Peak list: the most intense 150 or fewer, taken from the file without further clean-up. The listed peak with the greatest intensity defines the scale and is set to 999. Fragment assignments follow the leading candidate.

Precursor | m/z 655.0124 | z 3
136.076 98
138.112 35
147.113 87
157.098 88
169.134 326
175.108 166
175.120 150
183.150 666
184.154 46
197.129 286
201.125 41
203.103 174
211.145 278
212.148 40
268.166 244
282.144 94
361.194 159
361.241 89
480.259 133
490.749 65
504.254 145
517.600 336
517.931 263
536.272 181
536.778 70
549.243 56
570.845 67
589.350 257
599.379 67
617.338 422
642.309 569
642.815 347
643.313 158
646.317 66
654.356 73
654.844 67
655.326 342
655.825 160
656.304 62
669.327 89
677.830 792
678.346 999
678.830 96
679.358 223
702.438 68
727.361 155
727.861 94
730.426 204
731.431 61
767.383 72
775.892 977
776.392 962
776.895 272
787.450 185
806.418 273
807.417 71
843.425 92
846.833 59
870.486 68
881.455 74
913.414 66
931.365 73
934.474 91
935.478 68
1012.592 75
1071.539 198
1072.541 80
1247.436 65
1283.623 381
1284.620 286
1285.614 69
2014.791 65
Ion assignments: 175.120 -> y1 +R, 480.259 -> y4 +TFG, 806.418 -> y7 +QPT, 934.474 -> y8 +Q, 1071.539 -> y9 +H, 536.272 -> y9^2+, 1283.623 -> y11 +PD, 642.309 -> y11^2+, 677.830 -> y12^2+ +A, 727.361 -> y13^2+ +V, 775.892 -> y14^2+ +P, 203.103 -> b2 +TT, 669.327 -> y12-NH3^2+, 767.383 -> y14-NH3^2+, 282.144 -> b3-H2O, 175.108 -> a2, 169.134 -> internal PV-CO, 183.150 -> internal PL-CO, 197.129 -> internal PV, 211.145 -> internal PL, 268.166 -> internal PVA, 184.154 -> internal PL-CO isotope, 212.148 -> internal PL isotope, 536.778 -> y9^2+ isotope, 642.815 -> y11^2+ isotope, 643.313 -> y11^2+ 2nd isotope, 727.861 -> y13^2+ isotope, 776.392 -> y14^2+ isotope, 776.895 -> y14^2+ 2nd isotope, 807.417 -> y7 isotope, 935.478 -> y8 isotope, 1072.541 -> y9 isotope, 1284.620 -> y11 isotope, 1285.614 -> y11 2nd isotope
Peptide candidates:
- TTPLPVAPDHQQPTTFGR (0.99)
Elemental formula: C87H135N25O27
Mass error: +9.9 ppm
Share of listed intensity explained: 62%
Cleavages seen: 10 of 17
Organism: Dictyostelium discoideum
Residues the ladder does not order: P3-L4, P8-D9, Q12-T14, T15-G17

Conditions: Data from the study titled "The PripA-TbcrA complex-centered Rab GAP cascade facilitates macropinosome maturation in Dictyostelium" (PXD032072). Species sampled: Dictyostelium discoideum. The protein sample was treated with trypsin for digestion. Note that the data were acquired on Q Exactive with HCD fragmentation.